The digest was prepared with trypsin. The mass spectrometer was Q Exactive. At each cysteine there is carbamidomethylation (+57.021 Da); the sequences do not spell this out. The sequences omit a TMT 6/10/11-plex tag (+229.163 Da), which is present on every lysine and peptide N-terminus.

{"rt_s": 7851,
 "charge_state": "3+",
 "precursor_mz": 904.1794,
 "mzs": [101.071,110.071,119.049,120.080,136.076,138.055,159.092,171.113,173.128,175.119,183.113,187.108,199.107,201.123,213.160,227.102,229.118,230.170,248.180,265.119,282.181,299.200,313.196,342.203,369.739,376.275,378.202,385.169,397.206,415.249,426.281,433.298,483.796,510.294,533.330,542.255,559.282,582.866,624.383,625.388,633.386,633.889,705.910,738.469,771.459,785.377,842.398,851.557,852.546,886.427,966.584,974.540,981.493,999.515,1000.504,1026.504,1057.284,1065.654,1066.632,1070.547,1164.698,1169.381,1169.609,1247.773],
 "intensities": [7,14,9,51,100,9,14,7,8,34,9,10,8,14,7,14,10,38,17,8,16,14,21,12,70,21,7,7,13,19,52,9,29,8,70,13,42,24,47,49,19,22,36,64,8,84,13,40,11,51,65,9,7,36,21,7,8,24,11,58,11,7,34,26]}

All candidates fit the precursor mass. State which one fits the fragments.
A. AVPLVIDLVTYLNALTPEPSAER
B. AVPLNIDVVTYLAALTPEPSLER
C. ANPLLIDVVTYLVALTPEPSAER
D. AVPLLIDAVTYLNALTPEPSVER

C; ANPLLIDVVTYLVALTPEPSAER. Matched b and y ions by option: 6 for A, 1 for B, 13 for C and 1 for D.

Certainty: 0.99
Annotation: [(175.12, "y1"), (559.28, "y5"), (785.38, "y7"), (886.43, "y8"), (999.52, "y9"), (1070.55, "y10"), (1169.61, "y11"), (415.25, "b2"), (625.39, "b4"), (738.47, "b5"), (851.56, "b6"), (966.58, "b7"), (1065.65, "b8"), (542.26, "y5-17"), (981.49, "y9-18"), (1247.77, "b10-18"), (171.11, "internal VA"), (173.13, "internal VT-28"), (183.11, "internal VT-18"), (199.11, "internal TP"), (201.12, "internal VT"), (213.16, "internal LV"), (227.10, "internal PE"), (229.12, "internal ID"), (265.12, "internal TY"), (342.20, "internal LID"), (378.20, "internal TYL"), (385.17, "internal EPSA"), (136.08, "immonium Y"), (230.17, "whole tag")]